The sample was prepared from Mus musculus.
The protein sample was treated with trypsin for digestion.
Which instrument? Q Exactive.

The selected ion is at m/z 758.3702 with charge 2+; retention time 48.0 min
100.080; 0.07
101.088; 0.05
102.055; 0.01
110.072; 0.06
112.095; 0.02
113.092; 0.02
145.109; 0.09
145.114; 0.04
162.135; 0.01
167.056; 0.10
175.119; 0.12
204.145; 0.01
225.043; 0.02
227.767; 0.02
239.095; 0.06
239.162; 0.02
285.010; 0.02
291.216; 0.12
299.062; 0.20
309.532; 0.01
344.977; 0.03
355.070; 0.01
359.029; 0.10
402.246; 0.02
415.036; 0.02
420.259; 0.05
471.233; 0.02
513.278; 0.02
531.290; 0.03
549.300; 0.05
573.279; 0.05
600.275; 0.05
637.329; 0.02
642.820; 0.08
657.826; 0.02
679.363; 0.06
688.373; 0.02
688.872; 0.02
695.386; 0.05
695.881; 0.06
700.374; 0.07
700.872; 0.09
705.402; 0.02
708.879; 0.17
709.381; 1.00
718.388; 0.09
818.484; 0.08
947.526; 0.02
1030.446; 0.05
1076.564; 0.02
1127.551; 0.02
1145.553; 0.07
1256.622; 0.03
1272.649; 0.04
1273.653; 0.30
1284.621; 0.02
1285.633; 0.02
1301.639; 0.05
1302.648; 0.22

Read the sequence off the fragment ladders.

The precursor ion at m/z 758.3702 carries charge 2+, so its neutral mass is 1514.726 Da.

y series, reading in from the C-terminus, initial value water plus a proton (19.018):
y1 291.216: +272.198 = K(+144.10)
y2 420.259: +129.043 = E
y3 549.300: +129.041 = E
y4 705.402: +156.102 = R
y5 818.484: +113.082 = L/I
y6 947.526: +129.042 = E
y7 1076.564: +129.038 = E
MH+ exceeds the last y ion by 439.17, corresponding to unidentified residues

These steps get as far as <439.17>EELREEK[iTRAQ4plex], leaving the gaps open. Leu and Ile weigh the same, so both are written L.

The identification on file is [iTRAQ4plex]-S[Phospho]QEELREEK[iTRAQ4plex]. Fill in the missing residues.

The gap of 439.17 is [iTRAQ4plex]-S[Phospho]Q, calculated 439.159.
Total: 1514.722 Da calculated, 1514.726 Da from the precursor.

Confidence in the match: very strong, 99%
Peak labels: 102.055 [imm. E], 145.109 [cleaved tag], 291.216 [y1], 402.246 [y2-18], 420.259 [y2], 471.233 [b3-98], 531.290 [y3-18], 549.300 [y3], 600.275 [b4-98], 688.373 [y4-17], 705.402 [y4], 709.381 [prec-98^2], 818.484 [y5], 947.526 [y6], 1076.564 [y7], 1127.551 [b8-98]